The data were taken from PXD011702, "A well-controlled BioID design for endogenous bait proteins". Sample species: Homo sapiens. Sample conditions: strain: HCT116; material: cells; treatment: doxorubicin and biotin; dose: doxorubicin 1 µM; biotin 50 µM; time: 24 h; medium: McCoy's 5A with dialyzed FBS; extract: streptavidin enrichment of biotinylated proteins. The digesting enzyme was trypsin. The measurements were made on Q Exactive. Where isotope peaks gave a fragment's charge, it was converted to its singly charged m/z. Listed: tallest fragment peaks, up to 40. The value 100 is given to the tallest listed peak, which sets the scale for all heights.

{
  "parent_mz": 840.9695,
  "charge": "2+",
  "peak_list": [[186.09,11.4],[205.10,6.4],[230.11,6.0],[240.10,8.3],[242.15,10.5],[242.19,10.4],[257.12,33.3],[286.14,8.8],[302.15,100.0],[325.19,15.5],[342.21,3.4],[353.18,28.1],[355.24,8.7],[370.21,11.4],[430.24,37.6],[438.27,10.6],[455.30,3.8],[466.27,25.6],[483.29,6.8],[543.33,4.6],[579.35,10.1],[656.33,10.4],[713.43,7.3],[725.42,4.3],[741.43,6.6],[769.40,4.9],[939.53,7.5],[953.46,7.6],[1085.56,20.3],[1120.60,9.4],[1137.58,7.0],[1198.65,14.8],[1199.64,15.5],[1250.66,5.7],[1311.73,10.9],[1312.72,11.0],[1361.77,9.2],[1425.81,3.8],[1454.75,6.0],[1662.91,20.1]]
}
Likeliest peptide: QGALLLEQDGIIKPW (confidence 0.99)
PTMs: none
Theoretical neutral mass: 1679.9247 Da
Share of listed intensity explained: 75%
From protein: Bifunctional ligase/repressor BirA (birA, P06709)
Species: Escherichia coli
Precursor neutral mass: 1679.924 Da
Order taken from the database: Q1-G2, Q8-D9, G10-I11
Fragment matches: 302.15: y2, 430.24: y3, 257.12: b3, 353.18: b4-NH3, 466.27: b5-NH3, 1085.56: y9, 1198.65: y10, 370.21: b4, 186.09: b2, 1311.73: y11, 242.15: int(GAL), 242.19: int(IK), 579.35: b6-NH3, 1120.60: b11-H2O, 1361.77: b13-H2O, 286.14: int(DGI), 355.24: int(GALL), 240.10: b3-NH3, 713.43: y6, 483.29: b5, 205.10: y1, 543.33: y4, 725.42: b7, 455.30: a5, 342.21: a4